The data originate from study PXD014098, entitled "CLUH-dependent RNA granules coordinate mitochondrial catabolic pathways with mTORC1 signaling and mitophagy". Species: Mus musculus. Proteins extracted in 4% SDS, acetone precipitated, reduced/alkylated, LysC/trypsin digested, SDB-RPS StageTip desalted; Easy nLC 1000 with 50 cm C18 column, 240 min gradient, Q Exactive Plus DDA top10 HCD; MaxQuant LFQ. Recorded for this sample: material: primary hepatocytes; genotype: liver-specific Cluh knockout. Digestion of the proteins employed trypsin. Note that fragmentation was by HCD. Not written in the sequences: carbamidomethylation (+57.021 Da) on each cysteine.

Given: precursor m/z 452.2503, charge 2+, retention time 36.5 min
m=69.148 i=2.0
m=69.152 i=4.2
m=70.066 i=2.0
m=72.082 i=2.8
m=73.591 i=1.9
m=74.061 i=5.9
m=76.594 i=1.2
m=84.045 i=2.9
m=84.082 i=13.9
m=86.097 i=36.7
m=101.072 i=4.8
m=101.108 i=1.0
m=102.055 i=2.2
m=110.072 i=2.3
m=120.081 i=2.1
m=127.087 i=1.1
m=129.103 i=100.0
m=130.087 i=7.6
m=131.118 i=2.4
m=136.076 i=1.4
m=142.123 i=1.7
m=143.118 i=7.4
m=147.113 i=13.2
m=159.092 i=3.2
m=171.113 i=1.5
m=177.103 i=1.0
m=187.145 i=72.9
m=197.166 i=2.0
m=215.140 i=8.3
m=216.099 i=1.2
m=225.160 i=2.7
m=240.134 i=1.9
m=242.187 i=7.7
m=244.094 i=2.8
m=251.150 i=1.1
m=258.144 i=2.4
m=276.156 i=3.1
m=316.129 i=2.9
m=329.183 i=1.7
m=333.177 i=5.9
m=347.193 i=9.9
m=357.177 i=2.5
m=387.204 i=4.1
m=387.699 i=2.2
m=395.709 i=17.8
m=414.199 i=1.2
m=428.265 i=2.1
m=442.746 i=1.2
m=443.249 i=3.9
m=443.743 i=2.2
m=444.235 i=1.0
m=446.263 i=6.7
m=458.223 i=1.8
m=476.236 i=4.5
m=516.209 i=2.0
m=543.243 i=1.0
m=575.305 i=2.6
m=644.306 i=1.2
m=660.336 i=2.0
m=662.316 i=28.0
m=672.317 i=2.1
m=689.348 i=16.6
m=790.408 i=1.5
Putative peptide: LKWEAEK
Confidence: almost certain, 99%
Lower-ranked matches: none
Modifications: none
Elemental formula: C42H66N10O12
Calculated monoisotopic mass: 902.4862 Da
Precursor mass error: -0.1 ppm
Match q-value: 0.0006
Source protein: Zinc-alpha-2-glycoprotein (Azgp1, Q64726)
Observed mass: 902.486 Da
Residues the ladder does not order: none
Peaks accounted for: 147.11 [y1]; 276.16 [y2]; 347.19 [y3]; 476.24 [y4]; 662.32 [y5]; 790.41 [y6]; 395.71 [y6(2+)]; 242.19 [b2]; 428.27 [b3]; 129.10 [y1-H2O]; 130.09 [y1-NH3]; 258.14 [y2-H2O]; 329.18 [y3-H2O]; 458.22 [y4-H2O]; 644.31 [y5-H2O]; 225.16 [b2-NH3]; 443.25 [p-H2O(2+)]; 516.21 [WEAE internal]; 84.05 [immonium E-H2O]; 84.08 [immonium K-NH3]; 86.10 [immonium L/I]; 101.11 [immonium K]; 102.06 [immonium E]; 159.09 [immonium W]